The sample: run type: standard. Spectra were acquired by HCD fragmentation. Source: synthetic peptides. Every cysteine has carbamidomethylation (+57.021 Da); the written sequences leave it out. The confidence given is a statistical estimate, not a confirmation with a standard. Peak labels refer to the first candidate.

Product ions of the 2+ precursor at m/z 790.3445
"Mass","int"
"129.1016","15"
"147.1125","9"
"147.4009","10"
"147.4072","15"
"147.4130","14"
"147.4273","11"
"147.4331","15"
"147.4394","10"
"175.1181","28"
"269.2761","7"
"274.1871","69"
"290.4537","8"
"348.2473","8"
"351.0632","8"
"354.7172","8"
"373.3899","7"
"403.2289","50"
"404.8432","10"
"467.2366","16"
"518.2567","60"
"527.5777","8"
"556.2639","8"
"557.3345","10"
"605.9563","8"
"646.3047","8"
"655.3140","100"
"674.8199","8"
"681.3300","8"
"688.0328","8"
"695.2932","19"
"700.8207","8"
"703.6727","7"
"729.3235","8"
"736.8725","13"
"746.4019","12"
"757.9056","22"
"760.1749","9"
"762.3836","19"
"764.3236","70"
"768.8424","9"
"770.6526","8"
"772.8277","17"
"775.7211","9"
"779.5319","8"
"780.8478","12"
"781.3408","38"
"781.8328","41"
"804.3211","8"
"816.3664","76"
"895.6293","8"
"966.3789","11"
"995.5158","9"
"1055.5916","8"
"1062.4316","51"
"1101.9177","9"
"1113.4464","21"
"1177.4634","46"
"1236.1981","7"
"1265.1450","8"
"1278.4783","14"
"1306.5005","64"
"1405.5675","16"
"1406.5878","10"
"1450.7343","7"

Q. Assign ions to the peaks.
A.
mz,ion
175.1181,y1 +R
274.1871,y2 +V
403.2289,y3 +E
518.2567,y4 +D
764.3236,y6 +MD
966.3789,y8 +SD
1113.4464,y9 +F
467.2366,b3 +FYR
816.3664,b6 +FSD
1062.4316,b8 +MD
1177.4634,b9 +D
1306.5005,b10 +E
1405.5675,b11 +V
781.3408,parent-H2O++
781.8328,parent-NH3++

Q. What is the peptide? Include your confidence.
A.
1. FYRFSDMDDEVR - confident

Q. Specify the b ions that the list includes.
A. b3, b6, b8, b9, b10 and b11.